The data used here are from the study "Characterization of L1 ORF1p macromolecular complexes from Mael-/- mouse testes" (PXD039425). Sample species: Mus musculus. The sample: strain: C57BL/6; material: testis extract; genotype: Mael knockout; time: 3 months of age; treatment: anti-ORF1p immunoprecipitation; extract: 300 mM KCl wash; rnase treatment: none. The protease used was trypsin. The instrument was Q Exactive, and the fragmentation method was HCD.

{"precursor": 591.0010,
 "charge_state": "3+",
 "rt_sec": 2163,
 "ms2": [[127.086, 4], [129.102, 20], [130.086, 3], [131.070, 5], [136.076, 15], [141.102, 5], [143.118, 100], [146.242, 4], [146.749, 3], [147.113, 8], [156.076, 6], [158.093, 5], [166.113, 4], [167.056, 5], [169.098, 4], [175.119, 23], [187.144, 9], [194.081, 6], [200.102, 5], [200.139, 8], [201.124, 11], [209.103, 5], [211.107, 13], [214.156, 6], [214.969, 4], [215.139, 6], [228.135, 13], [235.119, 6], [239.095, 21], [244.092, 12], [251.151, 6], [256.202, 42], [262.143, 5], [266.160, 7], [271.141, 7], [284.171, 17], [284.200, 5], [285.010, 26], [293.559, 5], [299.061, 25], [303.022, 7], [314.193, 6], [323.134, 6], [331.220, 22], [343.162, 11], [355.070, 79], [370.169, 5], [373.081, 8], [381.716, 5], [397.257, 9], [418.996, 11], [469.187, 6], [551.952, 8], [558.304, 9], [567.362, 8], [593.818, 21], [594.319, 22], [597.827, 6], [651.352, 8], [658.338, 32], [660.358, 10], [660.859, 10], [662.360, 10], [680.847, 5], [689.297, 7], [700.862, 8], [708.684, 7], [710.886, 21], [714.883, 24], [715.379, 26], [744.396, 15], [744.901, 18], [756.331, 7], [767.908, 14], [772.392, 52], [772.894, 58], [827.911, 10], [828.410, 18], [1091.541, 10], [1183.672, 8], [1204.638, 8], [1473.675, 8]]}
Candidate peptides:
1. (+57.02)-ILPAHGQSETIGILHK | 35%
Precursor neutral mass: 1769.981 Da
Labelled peaks: y1-H2O (129.102), y1-NH3 (130.086), a1 (143.118), y1 (147.113), a2 (256.202), y2-H2O (266.160), y2 (284.171), b2 (284.200), y3 (397.257), y5 (567.362), b11-H2O++ (593.818), b11-H2O++ M+1 (594.319), y12-H2O++ (651.352), y12++ (660.358), y12++ M+1 (660.859), y14++ (744.396), y14++ M+1 (744.901), b10 (1091.541), b11 (1204.638)